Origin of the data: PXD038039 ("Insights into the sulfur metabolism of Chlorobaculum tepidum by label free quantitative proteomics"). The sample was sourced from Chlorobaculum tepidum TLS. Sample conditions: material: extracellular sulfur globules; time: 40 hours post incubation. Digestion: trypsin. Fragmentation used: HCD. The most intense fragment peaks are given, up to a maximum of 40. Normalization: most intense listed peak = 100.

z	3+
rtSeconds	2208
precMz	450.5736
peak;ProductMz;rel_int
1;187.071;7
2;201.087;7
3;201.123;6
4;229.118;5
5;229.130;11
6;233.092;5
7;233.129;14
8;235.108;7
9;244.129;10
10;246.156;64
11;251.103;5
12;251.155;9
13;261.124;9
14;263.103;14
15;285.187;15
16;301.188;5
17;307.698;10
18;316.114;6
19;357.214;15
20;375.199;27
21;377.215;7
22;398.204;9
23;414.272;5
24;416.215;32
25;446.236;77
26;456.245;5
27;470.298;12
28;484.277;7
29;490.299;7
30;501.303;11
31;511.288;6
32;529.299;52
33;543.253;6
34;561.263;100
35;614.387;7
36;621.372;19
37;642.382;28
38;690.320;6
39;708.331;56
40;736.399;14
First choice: TAKDILFDAEAR (confident)
Molecular formula: C59H96N16O20; Calculated mass: 1348.6987 Da; Observed mass: 1348.699 Da
Fragment matches: internal-DA = 187.071 | internal-AE = 201.087 | internal-DI-CO = 201.123 | internal-DI = 229.118 | y2-NH3 = 229.130 | internal-FD-CO = 235.108 | internal-KD = 244.129 | y2 = 246.156 | internal-FD = 263.103 | b3 = 301.188 | internal-DAE = 316.114 | internal-KDI = 357.214 | y3 = 375.199 | b4-H2O = 398.204 | b4 = 416.215 | y4 = 446.236 | internal-KDIL = 470.298 | a5 = 501.303 | b5-H2O = 511.288 | b5 = 529.299 | y5-H2O = 543.253 | y5 = 561.263 | a6 = 614.387 | b6 = 642.382 | y6-H2O = 690.320 | y6 = 708.331